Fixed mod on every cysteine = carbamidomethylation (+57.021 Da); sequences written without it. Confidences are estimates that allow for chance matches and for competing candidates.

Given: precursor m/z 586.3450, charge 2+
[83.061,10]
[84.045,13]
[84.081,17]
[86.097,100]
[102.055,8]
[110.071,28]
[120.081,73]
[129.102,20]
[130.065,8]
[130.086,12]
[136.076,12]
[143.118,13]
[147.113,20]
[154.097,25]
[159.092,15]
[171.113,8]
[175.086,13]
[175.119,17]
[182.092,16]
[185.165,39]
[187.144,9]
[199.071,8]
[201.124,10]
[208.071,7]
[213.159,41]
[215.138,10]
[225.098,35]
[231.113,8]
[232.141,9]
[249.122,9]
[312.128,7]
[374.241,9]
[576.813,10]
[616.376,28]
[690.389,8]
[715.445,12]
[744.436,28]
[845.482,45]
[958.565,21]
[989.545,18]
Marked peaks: imm L/I at 86.097; imm F at 120.081; b2 at 225.098; imm H at 110.071; y1 at 147.113; y1-H2O at 129.102; imm K-NH3 at 84.081; y1-NH3 at 130.086; y3 at 374.241; b3 at 312.128
Best hit: SHSIFLINIK
Assignment confidence: good, 90%
Precursor mass error: -0.6 ppm
Bonds covered: 4 of 9
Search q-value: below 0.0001
Precursor neutral mass: 1170.675 Da
Residues whose order the peaks leave open: S1-H2, I4-I7, N8-I9
Likely also present: VLITGATGLLGR, charge 2, m/z 585.86; its peaks: y1 at 175.119; b2 at 213.159; y2 at 232.141; y6 at 616.376; y8 at 744.436; y9 at 845.482; y10 at 958.565

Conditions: This sample is of Mus musculus origin. Sample details: genotype: wild type. The digesting enzyme was trypsin. Precursors were fragmented using HCD; instrument: Q Exactive Plus.